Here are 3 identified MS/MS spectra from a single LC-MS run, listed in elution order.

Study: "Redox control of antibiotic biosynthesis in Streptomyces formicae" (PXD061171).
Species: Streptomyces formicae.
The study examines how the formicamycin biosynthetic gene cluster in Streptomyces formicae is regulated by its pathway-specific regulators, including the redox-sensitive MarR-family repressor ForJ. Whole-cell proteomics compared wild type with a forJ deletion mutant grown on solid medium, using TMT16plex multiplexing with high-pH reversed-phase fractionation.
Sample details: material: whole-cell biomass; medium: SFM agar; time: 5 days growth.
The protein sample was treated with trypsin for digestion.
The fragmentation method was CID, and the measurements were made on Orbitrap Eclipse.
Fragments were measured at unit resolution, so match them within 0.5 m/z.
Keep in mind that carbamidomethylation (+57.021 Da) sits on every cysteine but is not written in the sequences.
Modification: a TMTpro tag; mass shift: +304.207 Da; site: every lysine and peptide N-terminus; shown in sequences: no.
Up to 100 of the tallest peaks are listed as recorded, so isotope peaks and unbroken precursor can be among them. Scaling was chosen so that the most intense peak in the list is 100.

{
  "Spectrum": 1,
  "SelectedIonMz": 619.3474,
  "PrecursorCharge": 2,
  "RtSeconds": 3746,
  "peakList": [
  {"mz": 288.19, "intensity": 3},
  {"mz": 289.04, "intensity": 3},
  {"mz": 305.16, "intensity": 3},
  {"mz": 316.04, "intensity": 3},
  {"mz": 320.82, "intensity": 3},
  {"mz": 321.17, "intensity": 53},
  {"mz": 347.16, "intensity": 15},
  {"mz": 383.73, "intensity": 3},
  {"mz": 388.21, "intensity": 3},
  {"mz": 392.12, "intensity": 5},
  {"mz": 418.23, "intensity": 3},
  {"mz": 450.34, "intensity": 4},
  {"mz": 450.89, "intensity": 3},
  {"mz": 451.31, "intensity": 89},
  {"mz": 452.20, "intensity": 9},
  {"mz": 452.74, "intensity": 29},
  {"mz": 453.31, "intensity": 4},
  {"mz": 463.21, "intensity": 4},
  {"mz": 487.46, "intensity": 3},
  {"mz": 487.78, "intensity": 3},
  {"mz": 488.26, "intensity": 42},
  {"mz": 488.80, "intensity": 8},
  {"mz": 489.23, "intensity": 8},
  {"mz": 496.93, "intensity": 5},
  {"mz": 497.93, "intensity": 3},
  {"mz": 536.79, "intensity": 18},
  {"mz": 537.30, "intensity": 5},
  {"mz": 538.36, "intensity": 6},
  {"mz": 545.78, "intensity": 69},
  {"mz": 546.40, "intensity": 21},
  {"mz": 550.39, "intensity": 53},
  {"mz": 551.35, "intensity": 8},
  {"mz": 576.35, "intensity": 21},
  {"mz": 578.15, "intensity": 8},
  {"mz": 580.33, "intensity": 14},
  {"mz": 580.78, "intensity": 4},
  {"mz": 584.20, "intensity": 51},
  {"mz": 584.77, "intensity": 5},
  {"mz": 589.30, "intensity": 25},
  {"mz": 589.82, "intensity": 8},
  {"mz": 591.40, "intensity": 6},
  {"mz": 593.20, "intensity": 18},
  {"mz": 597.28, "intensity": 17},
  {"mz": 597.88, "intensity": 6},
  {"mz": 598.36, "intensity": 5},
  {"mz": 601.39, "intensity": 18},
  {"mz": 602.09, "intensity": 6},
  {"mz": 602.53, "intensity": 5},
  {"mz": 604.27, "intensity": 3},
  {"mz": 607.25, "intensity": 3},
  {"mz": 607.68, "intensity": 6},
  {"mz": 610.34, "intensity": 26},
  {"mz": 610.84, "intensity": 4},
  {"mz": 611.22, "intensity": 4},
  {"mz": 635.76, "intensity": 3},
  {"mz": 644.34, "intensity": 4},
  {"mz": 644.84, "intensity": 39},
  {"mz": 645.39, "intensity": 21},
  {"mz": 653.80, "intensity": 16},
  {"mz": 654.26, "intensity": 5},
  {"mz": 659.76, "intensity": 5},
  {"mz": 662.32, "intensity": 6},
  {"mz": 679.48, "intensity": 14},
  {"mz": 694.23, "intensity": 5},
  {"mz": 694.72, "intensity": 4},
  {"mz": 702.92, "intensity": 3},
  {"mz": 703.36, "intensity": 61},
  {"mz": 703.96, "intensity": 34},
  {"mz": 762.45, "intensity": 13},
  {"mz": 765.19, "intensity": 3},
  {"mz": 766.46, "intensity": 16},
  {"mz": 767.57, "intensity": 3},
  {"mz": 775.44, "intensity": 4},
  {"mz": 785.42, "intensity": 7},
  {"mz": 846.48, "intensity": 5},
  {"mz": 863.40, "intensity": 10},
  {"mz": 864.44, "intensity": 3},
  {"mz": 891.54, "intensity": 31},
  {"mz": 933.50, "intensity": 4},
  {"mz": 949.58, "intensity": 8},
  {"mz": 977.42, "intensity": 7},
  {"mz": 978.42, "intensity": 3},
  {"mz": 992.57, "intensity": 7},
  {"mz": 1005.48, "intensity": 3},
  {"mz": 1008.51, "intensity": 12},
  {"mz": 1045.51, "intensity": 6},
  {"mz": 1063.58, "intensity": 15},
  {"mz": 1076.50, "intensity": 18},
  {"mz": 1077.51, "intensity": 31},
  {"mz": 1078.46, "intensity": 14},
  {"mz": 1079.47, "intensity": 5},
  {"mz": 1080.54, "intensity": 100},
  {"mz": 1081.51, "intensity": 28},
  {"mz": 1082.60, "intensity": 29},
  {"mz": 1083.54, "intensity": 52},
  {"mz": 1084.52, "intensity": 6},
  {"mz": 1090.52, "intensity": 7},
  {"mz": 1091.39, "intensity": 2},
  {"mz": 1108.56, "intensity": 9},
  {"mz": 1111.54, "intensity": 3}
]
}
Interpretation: SALWETAR (prob. 90%)
Molecular formula: C49[13C]7H89N13[15N]2O16
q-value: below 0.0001
Protein: DUF3291 domain-containing protein (KY5_6756, A0A291QJX6)
Location: 115-122
Measured neutral mass: 1236.680 Da
Residues the ladder does not order: none
What each peak is: 347.16 y3 | 392.12 b1 | 463.21 b2 | 576.35 b3 | 610.34 p-H2O^2 | 644.34 y5-H2O | 645.39 y5-NH3 | 662.32 y5 | 762.45 b4 | 775.44 y6 | 846.48 y7 | 891.54 b5 | 992.57 b6 | 1045.51 b7-H2O | 1063.58 b7

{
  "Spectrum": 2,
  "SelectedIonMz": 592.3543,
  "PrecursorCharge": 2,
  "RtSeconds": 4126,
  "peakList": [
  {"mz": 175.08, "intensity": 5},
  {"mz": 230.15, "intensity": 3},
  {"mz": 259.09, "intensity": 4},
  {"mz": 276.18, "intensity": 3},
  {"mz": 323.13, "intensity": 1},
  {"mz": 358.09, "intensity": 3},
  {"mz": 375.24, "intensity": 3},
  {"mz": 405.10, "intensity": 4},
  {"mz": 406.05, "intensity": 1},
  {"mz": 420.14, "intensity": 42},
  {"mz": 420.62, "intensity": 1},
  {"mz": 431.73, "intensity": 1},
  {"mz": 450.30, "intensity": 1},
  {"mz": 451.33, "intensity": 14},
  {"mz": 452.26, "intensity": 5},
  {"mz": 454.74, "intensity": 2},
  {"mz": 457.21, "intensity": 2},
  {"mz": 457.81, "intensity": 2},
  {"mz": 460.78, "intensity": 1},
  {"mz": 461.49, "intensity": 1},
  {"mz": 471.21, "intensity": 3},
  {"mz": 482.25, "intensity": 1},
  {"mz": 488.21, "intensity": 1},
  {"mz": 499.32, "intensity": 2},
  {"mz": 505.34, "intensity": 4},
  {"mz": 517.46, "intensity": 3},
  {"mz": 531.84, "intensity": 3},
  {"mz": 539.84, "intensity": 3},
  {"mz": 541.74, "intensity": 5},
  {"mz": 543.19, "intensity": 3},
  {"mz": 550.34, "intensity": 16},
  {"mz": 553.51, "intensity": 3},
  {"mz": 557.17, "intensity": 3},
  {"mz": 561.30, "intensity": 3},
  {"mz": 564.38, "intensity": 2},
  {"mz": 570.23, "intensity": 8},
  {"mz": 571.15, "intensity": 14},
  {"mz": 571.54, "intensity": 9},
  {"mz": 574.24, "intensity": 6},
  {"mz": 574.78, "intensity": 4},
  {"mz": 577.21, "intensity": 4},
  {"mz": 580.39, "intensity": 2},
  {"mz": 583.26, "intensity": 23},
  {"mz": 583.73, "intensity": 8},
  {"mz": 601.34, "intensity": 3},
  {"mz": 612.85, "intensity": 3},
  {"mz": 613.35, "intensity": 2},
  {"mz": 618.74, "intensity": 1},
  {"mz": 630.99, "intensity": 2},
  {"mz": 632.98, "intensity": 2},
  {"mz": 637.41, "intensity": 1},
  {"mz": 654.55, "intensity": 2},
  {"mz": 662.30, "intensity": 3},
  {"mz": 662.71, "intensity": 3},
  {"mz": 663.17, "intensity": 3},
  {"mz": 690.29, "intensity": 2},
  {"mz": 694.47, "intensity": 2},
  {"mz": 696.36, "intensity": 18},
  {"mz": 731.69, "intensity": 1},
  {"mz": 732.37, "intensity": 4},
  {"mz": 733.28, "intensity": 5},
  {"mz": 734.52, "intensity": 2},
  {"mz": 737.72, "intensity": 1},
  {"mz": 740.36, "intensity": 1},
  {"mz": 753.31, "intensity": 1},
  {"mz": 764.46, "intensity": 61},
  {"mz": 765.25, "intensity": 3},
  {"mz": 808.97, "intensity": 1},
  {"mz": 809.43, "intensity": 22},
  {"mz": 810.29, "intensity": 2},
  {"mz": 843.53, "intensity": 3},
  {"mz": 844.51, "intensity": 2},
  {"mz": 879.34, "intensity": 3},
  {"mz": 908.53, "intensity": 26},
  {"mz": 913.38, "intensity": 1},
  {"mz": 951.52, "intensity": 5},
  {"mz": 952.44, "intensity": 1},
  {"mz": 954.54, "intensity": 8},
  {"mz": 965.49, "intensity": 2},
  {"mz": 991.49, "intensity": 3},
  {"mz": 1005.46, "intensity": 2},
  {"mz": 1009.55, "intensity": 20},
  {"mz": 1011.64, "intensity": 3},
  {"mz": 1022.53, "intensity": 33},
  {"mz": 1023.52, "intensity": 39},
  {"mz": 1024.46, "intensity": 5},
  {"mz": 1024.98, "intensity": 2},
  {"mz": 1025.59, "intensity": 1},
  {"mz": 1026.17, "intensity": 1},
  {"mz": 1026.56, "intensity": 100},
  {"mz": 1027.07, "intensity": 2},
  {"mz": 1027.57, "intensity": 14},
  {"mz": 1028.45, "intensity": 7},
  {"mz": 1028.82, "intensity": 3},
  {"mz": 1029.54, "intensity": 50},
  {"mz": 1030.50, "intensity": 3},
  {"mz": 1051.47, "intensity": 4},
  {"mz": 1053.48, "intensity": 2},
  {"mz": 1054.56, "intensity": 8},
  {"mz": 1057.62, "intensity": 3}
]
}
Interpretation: DYLLVTR (prob. 99%)
Molecular formula: C48[13C]7H91N11[15N]2O15
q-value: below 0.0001
Protein: Putative acyl-ACP desaturase, Stearoyl-ACP desaturase (KY5_6728, A0A291QJR3)
Location: 152-158
Measured neutral mass: 1182.694 Da
Residues the ladder does not order: none
What each peak is: 175.08 y1 | 259.09 y2-NH3 | 276.18 y2 | 375.24 y3 | 420.14 b1 | 583.26 b2 | 601.34 y5 | 696.36 b3 | 764.46 y6 | 809.43 b4 | 810.29 b4 isotope | 908.53 b5 | 991.49 b6-H2O | 1009.55 b6

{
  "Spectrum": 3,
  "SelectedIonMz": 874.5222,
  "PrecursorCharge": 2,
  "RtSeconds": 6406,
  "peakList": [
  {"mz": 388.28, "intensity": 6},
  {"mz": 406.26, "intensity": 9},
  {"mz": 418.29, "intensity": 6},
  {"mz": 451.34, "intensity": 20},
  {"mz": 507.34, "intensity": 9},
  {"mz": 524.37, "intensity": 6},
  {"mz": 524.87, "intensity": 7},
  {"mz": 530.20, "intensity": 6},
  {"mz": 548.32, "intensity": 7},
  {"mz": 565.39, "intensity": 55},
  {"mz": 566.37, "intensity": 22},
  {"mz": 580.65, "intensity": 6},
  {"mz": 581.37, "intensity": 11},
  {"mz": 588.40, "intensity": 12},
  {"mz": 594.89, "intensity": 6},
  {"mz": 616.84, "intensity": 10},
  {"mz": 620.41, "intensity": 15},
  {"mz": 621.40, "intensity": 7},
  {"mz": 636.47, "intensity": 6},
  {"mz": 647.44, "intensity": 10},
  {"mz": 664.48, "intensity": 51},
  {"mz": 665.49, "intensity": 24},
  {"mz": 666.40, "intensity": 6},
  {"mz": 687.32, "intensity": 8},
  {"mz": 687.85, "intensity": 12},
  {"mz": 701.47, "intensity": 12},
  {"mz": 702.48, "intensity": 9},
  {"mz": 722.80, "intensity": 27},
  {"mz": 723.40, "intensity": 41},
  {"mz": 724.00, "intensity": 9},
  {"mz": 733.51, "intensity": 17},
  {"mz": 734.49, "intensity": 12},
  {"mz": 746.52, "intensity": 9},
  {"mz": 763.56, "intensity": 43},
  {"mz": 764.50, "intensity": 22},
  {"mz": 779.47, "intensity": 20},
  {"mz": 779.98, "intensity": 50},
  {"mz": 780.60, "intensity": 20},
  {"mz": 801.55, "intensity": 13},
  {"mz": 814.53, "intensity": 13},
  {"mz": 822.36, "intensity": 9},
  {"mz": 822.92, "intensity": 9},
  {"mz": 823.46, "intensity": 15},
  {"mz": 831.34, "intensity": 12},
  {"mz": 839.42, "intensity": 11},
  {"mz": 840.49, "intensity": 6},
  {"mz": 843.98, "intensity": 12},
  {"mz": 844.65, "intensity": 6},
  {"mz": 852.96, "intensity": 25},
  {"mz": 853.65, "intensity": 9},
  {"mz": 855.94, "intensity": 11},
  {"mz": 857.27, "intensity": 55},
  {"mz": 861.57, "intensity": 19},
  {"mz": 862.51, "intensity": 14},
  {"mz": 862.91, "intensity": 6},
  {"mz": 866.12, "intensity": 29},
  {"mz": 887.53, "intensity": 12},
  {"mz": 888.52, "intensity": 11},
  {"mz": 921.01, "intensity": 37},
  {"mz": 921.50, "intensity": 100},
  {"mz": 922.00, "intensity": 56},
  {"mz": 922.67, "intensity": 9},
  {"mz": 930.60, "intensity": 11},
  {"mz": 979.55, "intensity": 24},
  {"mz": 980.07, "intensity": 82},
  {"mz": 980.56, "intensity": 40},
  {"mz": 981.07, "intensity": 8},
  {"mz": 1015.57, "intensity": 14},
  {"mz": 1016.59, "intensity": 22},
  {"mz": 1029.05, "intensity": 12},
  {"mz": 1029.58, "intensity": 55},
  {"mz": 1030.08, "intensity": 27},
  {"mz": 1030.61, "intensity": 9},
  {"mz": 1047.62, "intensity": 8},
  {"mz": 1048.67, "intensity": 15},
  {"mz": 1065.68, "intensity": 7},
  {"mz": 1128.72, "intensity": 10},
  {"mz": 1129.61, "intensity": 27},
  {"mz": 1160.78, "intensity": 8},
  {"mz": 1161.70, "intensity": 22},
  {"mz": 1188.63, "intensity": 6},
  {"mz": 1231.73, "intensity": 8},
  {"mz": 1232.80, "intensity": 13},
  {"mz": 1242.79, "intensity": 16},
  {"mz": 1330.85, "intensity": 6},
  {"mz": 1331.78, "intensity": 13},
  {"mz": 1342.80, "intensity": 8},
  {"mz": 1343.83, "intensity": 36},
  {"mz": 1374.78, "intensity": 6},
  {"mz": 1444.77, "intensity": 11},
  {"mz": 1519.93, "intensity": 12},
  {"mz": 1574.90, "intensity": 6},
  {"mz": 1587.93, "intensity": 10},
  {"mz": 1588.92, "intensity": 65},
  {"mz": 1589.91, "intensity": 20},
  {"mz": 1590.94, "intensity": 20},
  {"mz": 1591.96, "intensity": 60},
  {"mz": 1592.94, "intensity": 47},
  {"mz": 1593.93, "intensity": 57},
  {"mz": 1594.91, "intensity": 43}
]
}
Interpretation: TTLLQWLAVTAAR (prob. 90%)
Molecular formula: C74[13C]7H135N19[15N]2O21
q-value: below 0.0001
Protein: NACHT domain-containing protein (KY5_5714c, A0A291QGJ9)
Location: 298-310
Measured neutral mass: 1747.030 Da
Residues the ladder does not order: T10-R13
What each peak is: 406.26 b1 | 418.29 y4 | 507.34 b2 | 588.40 y6 | 620.41 b3 | 701.47 y7 | 733.51 b4 | 844.65 b5-NH3 | 861.57 b5 | 862.51 b5 isotope | 887.53 y8 | 1015.57 y9 | 1029.58 b6-H2O | 1047.62 b6 | 1128.72 y10 | 1160.78 b7 | 1231.73 b8 | 1330.85 b9 | 1342.80 y12